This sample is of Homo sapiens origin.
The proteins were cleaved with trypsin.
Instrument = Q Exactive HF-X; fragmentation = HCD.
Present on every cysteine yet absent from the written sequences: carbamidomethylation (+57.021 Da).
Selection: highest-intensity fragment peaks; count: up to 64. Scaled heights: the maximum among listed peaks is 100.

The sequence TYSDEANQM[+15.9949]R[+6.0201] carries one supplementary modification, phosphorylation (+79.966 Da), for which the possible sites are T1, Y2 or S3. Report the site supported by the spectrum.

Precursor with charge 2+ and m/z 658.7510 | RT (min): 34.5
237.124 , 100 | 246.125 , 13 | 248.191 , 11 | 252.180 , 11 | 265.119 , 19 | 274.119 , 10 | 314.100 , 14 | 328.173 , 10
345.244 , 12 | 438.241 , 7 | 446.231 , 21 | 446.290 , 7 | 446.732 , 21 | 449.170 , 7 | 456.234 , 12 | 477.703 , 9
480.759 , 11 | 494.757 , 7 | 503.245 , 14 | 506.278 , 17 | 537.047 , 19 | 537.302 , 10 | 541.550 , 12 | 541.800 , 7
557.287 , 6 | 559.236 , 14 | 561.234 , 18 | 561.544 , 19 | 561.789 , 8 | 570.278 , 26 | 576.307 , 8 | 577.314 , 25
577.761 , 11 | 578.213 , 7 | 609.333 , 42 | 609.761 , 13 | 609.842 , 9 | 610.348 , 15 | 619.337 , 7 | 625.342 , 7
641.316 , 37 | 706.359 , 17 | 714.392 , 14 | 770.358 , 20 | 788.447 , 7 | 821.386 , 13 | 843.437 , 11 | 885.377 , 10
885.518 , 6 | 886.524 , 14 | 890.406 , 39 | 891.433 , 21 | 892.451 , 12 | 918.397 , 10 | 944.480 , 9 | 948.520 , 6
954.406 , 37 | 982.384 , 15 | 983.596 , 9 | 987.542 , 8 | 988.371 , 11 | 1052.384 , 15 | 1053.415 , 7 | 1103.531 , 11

The site is S3: TYS[+79.9663]DEANQM[+15.9949]R[+6.0201]. What is seen for b2 at 265.119 and y8 at 1052.384 fits S3 and does not fit Y2. Agreement with b2 at 265.119 and y8 at 1052.384 is found for S3 but not for T1.

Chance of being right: 99%
Assigned peaks: a2 237.124 | b2 265.119 | y2 328.173 | b4-H3PO4 449.170 | y3 456.234 | y8-H3PO4^2 477.703 | y4-CH4SO 506.278 | y9-H3PO4^2 559.236 | y4 570.278 | y5-CH4SO 577.314 | b5-H3PO4 578.213 | precursor-H3PO4^2 609.761 | y5 641.316 | y6-CH4SO 706.359 | y6 770.358 | y7-CH4SO 821.386 | y7 885.377 | y8-H3PO4 954.406 | y8 1052.384